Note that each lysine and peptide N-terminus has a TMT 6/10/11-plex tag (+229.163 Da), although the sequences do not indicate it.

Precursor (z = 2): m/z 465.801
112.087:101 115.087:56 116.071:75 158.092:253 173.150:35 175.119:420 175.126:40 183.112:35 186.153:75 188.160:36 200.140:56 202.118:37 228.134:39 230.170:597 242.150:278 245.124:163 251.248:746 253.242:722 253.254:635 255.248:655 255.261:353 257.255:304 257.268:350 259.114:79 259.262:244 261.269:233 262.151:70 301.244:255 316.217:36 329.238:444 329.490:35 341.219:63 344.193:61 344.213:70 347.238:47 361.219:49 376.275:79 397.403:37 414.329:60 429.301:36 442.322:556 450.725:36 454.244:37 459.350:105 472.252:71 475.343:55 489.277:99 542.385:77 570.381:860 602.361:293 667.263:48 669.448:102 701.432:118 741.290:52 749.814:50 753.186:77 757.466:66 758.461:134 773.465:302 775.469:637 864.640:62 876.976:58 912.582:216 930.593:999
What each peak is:
- 175.119: y1
- 262.151: y2
- 361.219: y3
- 489.277: y5
- 602.361: y6
- 329.238: b1
- 442.322: b2
- 570.381: b4
- 669.448: b5
- 158.092: y1-NH3
- 245.124: y2-NH3
- 344.193: y3-NH3
- 472.252: y5-NH3
- 301.244: a1
- 414.329: a2
- 542.385: a4
- 930.593: precursor
- 228.134: internal-AGV
- 242.150: internal-IAG
- 341.219: internal-IAGV
- 112.087: imm. R-NH3
- 230.170: whole tag
Putative IDs: {"VIAGVSR": "98%"}
PTMs: only the fixed ones | Theoretical neutral mass: 929.5861 Da | Intensity explained: 45% | From protein: Uncharacterized protein (KIW84_057965, A0A9D4X7L3) | Location: 556-562 | Protein's organism: Pisum sativum | Measured neutral mass: 929.587 Da

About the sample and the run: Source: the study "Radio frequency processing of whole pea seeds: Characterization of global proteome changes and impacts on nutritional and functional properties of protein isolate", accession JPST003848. The biological source of the sample is Lathyrus oleraceus subsp. oleraceus. Recorded for this sample: material: seed protein isolate. Digestion enzyme: trypsin. The instrument was Q Exactive.